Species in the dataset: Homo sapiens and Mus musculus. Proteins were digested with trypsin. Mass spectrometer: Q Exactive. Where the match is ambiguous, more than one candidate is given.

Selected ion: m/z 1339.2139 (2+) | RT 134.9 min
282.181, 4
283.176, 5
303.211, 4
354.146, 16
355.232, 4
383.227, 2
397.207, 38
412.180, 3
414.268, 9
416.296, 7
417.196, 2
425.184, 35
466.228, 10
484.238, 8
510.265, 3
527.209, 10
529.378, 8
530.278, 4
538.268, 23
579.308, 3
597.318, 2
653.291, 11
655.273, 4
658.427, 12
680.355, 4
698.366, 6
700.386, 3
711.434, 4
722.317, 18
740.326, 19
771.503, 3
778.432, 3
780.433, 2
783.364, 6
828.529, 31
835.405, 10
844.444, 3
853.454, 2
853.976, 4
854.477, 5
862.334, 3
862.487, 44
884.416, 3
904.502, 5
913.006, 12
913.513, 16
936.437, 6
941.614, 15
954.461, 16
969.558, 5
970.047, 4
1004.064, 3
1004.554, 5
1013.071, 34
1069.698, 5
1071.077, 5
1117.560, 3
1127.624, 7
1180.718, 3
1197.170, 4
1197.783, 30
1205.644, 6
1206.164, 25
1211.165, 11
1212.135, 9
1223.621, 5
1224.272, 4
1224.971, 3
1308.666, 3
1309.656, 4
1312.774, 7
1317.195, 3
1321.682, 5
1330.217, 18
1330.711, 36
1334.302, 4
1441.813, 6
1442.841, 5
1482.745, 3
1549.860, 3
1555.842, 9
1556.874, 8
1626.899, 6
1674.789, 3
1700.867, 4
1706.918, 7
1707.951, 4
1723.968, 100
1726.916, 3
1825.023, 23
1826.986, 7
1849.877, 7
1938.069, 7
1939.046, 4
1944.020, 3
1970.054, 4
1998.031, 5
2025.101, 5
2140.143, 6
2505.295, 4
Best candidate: C(pyrocam)IPALDSLTPANEDQKIGIEIIKR (medium)
Matched peaks:
y2	303.211
y3	416.296
y4	529.378
y5	658.427
y6	771.503
y7	828.529
y8	941.614
y9	1069.698
y10	1197.783
y11	1312.774
y12	1441.813
y13	1555.842
y13++	778.432
y14	1626.899
y15	1723.968
y15++	862.487
y16	1825.023
y16++	913.006
y17	1938.069
y17++	969.558
y18	2025.101
y18++	1013.071
y19	2140.143
y22++	1211.165
b3	354.146
b4	425.184
b5	538.268
b6	653.291
b7	740.326
b9	954.461
b17	1849.877
y10-NH3	1180.718
y15-NH3	1706.918
y15-NH3++	853.976
y16-NH3++	904.502
y18-H2O++	1004.064
y18-NH3++	1004.554
b7-H2O	722.317
b8-H2O	835.405
b9-H2O	936.437
precursor-H2O++	1330.217
precursor-NH3++	1330.711
IPA internal	282.181
LTPA internal	383.227
PALD internal	397.207
PANE internal	412.180
DSLT internal	417.196
PALDS internal	484.238
PANED internal	527.209
PALDSL internal	597.318
y15-NH3++ isotope	854.477
y16++ isotope	913.513